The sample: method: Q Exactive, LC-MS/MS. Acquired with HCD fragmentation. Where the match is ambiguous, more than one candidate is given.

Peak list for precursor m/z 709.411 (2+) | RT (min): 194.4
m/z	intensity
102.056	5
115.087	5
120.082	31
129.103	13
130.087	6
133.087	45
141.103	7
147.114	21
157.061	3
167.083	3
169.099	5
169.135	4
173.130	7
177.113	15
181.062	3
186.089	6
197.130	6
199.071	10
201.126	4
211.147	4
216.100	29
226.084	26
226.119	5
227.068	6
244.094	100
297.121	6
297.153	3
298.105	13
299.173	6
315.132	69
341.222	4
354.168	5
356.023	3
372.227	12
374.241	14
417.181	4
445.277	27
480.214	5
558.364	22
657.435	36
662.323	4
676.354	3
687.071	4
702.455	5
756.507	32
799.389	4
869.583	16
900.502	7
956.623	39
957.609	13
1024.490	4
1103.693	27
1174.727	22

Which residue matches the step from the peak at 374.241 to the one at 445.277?
That is a gap of 71.036, so it matches alanine (A) (residue mass 71.037).

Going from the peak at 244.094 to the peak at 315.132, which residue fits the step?
Here the gap is 71.038, a match for alanine (A) with its residue mass of 71.037.

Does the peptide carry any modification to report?
None.

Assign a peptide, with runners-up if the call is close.
#1 NEAFSLVVLANIK | confident, 99%

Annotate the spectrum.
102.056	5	Imm-E
115.087	5	?
120.082	31	Imm-F
129.103	13	y1-18
130.087	6	y1-17
133.087	45	?
141.103	7	?
147.114	21	y1
157.061	3	?
167.083	3	?
169.099	5	?
169.135	4	?
173.130	7	internal SL-28
177.113	15	?
181.062	3	?
186.089	6	internal AN
197.130	6	?
199.071	10	?
201.126	4	internal SL
211.147	4	?
216.100	29	a2
226.084	26	b2-18
226.119	5	?
227.068	6	b2-17
244.094	100	b2
297.121	6	b3-18
297.153	3	?
298.105	13	b3-17
299.173	6	internal LAN
315.132	69	b3
341.222	4	?
354.168	5	?
356.023	3	?
372.227	12	?
374.241	14	y3
417.181	4	?
445.277	27	y4
480.214	5	?
558.364	22	y5
657.435	36	y6
662.323	4	b6
676.354	3	?
687.071	4	?
702.455	5	?
756.507	32	y7
799.389	4	?
869.583	16	y8
900.502	7	?
956.623	39	y9
957.609	13	?
1024.490	4	?
1103.693	27	y10
1174.727	22	y11

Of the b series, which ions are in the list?
b2, b3 and b6.

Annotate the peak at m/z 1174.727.
The m/z 1174.727 peak is y11, meaning the last 11 residues (AFSLVVLANIK), charge 1+.